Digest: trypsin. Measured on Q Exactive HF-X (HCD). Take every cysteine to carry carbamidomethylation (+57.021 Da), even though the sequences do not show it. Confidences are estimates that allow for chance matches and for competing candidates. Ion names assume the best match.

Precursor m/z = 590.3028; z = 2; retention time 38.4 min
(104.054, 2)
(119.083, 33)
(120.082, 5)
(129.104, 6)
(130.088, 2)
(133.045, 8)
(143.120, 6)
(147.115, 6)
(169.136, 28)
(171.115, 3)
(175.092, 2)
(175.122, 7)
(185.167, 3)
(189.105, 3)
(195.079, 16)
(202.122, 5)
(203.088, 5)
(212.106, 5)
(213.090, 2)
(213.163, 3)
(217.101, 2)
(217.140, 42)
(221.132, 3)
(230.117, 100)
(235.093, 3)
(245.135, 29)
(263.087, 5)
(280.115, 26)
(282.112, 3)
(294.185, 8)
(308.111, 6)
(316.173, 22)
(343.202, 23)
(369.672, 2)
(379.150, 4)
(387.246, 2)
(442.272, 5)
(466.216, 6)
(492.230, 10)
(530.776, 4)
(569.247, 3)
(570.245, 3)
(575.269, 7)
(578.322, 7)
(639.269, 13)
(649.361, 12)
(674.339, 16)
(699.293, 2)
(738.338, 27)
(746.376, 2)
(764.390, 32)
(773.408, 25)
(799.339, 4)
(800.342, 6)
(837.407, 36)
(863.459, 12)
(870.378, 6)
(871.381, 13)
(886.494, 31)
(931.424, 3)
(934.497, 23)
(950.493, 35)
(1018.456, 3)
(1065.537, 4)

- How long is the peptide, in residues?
  A total of 10 residues.

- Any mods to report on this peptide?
  Yes, specifically oxidation on M6.

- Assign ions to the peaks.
  175.122 is y1 +R; 492.230 is y4 +GME; 639.269 is y5 +M[Oxidation]; 738.338 is y6 +V; 369.672 is y6++; 837.407 is y7 +V; 950.493 is y8 +I; 230.117 is b2 +TQ; 343.202 is b3 +I; 442.272 is b4 +V; 575.269 is y5-CH4SO; 674.339 is y6-CH4SO; 773.408 is y7-CH4SO; 886.494 is y8-CH4SO; 530.776 is y9-H2O++; 212.106 is b2-H2O; 213.090 is b2-NH3; 202.122 is a2; 104.054 is immonium M

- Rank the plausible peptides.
  TQIVVM[Oxidation]GMER [very strong]
Looks chimeric with: CFATECDFK, 2+, precursor 589.25. Ions: 147.115 is y1; 294.185 is y2; 308.111 is b2; 379.150 is b3; 569.247 is y4; 799.339 is y6; 870.378 is y7